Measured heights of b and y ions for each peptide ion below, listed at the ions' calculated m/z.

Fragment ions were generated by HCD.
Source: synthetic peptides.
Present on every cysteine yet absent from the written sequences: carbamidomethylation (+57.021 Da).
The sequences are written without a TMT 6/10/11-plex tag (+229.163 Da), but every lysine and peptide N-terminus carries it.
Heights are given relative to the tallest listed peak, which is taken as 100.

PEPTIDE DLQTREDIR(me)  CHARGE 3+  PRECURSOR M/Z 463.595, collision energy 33
  peak 600.825 2 = b8^2
  peak 586.340 4 = b3
  peak 546.288 4 = y4
  peak 544.283 100 = b7^2
  peak 522.793 9 = y8^2
  peak 486.769 2 = b6^2
  peak 458.281 6 = b2
  peak 422.248 2 = b5^2
  peak 417.246 2 = y3
  peak 345.197 8 = b1
  peak 302.219 66 = y2
  peak 189.135 8 = y1

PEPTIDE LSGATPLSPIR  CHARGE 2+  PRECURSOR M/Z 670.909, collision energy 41
  peak 1166.698 11 = b10
  peak 998.563 50 = y10
  peak 956.561 18 = b8
  peak 911.531 16 = y9
  peak 869.529 19 = b7
  peak 854.509 6 = y8
  peak 783.472 9 = y7
  peak 756.445 4 = b6
  peak 682.425 29 = y6
  peak 659.393 100 = b5
  peak 585.372 3 = y5
  peak 558.345 56 = b4
  peak 487.308 63 = b3
  peak 472.288 13 = y4
  peak 456.269 4 = y9^2
  peak 430.286 19 = b2
  peak 385.256 27 = y3
  peak 343.254 42 = b1
  peak 288.203 3 = y2
  peak 175.119 81 = y1

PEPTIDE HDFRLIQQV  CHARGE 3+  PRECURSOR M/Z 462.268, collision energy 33
  peak 1139.652 1 = b7
  peak 1011.594 2 = b6
  peak 634.359 25 = b8^2
  peak 629.324 1 = b3
  peak 570.330 100 = b7^2
  peak 506.301 81 = b6^2
  peak 482.256 44 = b2
  peak 449.758 43 = b5^2
  peak 393.216 38 = b4^2
  peak 367.229 7 = b1
  peak 246.145 3 = y2
  peak 241.632 4 = b2^2
  peak 184.118 7 = b1^2
  peak 118.086 15 = y1

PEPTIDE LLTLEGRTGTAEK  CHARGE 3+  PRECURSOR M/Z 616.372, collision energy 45
  peak 1504.853 2 = y12
  peak 1471.832 4 = b12
  peak 1391.769 3 = y11
  peak 1290.721 6 = y10
  peak 1177.637 3 = y9
  peak 856.534 12 = b6
  peak 835.472 22 = y6
  peak 799.513 27 = b5
  peak 752.930 8 = y12^2
  peak 736.420 6 = b12^2
  peak 734.425 32 = y5
  peak 696.388 5 = y11^2
  peak 677.403 18 = y4
  peak 670.470 32 = b4
  peak 645.864 3 = y10^2
  peak 636.380 2 = b10^2
  peak 589.322 3 = y9^2
  peak 576.355 36 = y3
  peak 557.386 77 = b3
  peak 524.801 24 = y8^2
  peak 506.821 3 = b7^2
  peak 505.318 41 = y2
  peak 456.338 60 = b2
  peak 376.276 83 = y1
  peak 343.254 100 = b1

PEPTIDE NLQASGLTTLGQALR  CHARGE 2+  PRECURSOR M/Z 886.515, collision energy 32
  peak 1597.911 21 = b14
  peak 1484.827 14 = b13
  peak 1428.817 51 = y14
  peak 1413.790 13 = b12
  peak 1315.733 85 = y13
  peak 1285.731 10 = b11
  peak 1228.710 18 = b10
  peak 1187.674 94 = y12
  peak 1116.637 76 = y11
  peak 1115.626 17 = b9
  peak 1029.605 39 = y10
  peak 1014.578 20 = b8
  peak 972.584 10 = y9
  peak 913.530 38 = b7
  peak 859.500 37 = y8
  peak 800.446 23 = b6
  peak 758.452 14 = y7
  peak 743.425 45 = b5
  peak 657.404 25 = y6
  peak 656.393 49 = b4
  peak 585.356 100 = b3
  peak 544.320 27 = y5
  peak 487.299 8 = y4
  peak 457.297 94 = b2
  peak 359.240 8 = y3
  peak 344.213 92 = b1
  peak 288.203 8 = y2
  peak 175.119 58 = y1

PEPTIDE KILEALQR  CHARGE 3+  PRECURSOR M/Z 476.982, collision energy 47
  peak 1013.676 2 = b5
  peak 942.639 6 = b4
  peak 842.509 11 = y7
  peak 813.596 1 = b3
  peak 729.425 11 = y6
  peak 700.512 4 = b2
  peak 616.341 11 = y5
  peak 587.428 8 = b1
  peak 563.884 2 = b6^2
  peak 507.342 24 = b5^2
  peak 487.299 42 = y4
  peak 471.823 100 = b4^2
  peak 416.262 10 = y3
  peak 407.302 44 = b3^2
  peak 350.760 39 = b2^2
  peak 303.178 11 = y2
  peak 294.218 35 = b1^2
  peak 175.119 78 = y1

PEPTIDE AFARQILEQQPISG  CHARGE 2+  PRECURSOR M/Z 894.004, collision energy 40
  peak 1414.800 9 = b10
  peak 1286.742 21 = b9
  peak 1158.683 41 = b8
  peak 1029.641 11 = b7
  peak 916.557 12 = b6
  peak 803.473 8 = b5
  peak 756.430 9 = b11^2
  peak 707.904 66 = b10^2
  peak 675.414 19 = b4
  peak 643.875 68 = b9^2
  peak 579.845 84 = b8^2
  peak 519.313 16 = b3
  peak 515.324 18 = b7^2
  peak 448.276 12 = b2
  peak 373.208 17 = y4
  peak 301.207 100 = b1
  peak 276.155 8 = y3
  peak 163.071 9 = y2

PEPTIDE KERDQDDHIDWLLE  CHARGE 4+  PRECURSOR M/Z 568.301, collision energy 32
  peak 948.984 2 = b11^2
  peak 855.944 12 = b10^2
  peak 798.431 1 = b9^2
  peak 741.889 8 = b8^2
  peak 708.381 1 = b13^3
  peak 673.359 8 = b7^2
  peak 670.686 7 = b12^3
  peak 632.992 19 = b11^3
  peak 615.846 4 = b6^2
  peak 570.965 100 = b10^3
  peak 532.623 5 = b9^3
  peak 494.928 13 = b8^3
  peak 494.303 2 = b4^2
  peak 449.242 7 = b7^3
  peak 261.145 11 = y2
  peak 148.060 12 = y1

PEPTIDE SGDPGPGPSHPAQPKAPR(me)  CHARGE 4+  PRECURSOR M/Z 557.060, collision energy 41
  peak 1107.684 19 = y8
  peak 1010.631 3 = y7
  peak 981.484 6 = b9
  peak 811.535 11 = y5
  peak 797.399 11 = b7
  peak 791.954 2 = y13^2
  peak 743.428 9 = y12^2
  peak 714.917 8 = y11^2
  peak 666.391 8 = y10^2
  peak 643.325 52 = b5
  peak 622.875 8 = y9^2
  peak 586.303 6 = b4
  peak 579.663 3 = y15^3
  peak 554.345 98 = y8^2
  peak 528.305 4 = y13^3
  peak 505.819 12 = y7^2
  peak 495.954 3 = y12^3
  peak 489.251 100 = b3
  peak 476.947 2 = y11^3
  peak 470.301 6 = y6^2
  peak 415.586 3 = y9^3
  peak 406.271 9 = y5^2
  peak 374.224 6 = b2
  peak 357.224 2 = y3
  peak 317.202 2 = b1
  peak 286.187 4 = y2
  peak 189.135 7 = y1

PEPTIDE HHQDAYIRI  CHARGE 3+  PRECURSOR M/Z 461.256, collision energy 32
  peak 878.473 24 = y7
  peak 750.414 50 = y6
  peak 635.388 41 = y5
  peak 564.350 20 = y4
  peak 508.270 16 = y8^2
  peak 504.288 55 = b2
  peak 491.241 9 = b6^2
  peak 409.709 15 = b5^2
  peak 401.287 14 = y3
  peak 374.190 50 = b4^2
  peak 367.229 100 = b1
  peak 316.677 34 = b3^2
  peak 288.203 9 = y2
  peak 252.648 17 = b2^2
  peak 132.102 2 = y1

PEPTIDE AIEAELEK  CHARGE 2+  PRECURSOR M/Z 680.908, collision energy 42
  peak 1060.609 5 = y7
  peak 985.540 6 = b7
  peak 947.525 7 = y6
  peak 856.498 9 = b6
  peak 818.482 11 = y5
  peak 747.445 7 = y4
  peak 743.414 33 = b5
  peak 618.402 17 = y3
  peak 614.371 21 = b4
  peak 543.334 46 = b3
  peak 505.318 22 = y2
  peak 414.291 34 = b2
  peak 376.276 53 = y1
  peak 301.207 100 = b1

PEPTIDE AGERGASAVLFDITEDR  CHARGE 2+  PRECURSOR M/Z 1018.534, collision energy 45
  peak 1403.748 15 = b12
  peak 1393.696 2 = y13
  peak 1141.653 4 = b10
  peak 1028.569 10 = b9
  peak 1008.500 3 = y8
  peak 929.500 10 = b8
  peak 858.463 5 = b7
  peak 748.347 3 = y6
  peak 702.378 31 = b12^2
  peak 644.864 4 = b11^2
  peak 643.372 7 = b4
  peak 633.320 41 = y5
  peak 571.330 10 = b10^2
  peak 520.236 8 = y4
  peak 514.788 16 = b9^2
  peak 487.271 15 = b3
  peak 465.254 12 = b8^2
  peak 419.188 5 = y3
  peak 358.229 9 = b2
  peak 301.207 15 = b1
  peak 290.146 35 = y2
  peak 175.119 100 = y1

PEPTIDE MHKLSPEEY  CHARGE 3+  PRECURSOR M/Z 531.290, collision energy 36
  peak 705.894 19 = b8^2
  peak 641.373 67 = b7^2
  peak 576.852 3 = b6^2
  peak 537.219 6 = y4
  peak 528.325 100 = b5^2
  peak 498.270 9 = b2
  peak 484.809 49 = b4^2
  peak 428.267 68 = b3^2
  peak 361.211 12 = b1
  peak 311.124 2 = y2
  peak 249.638 12 = b2^2
  peak 182.081 43 = y1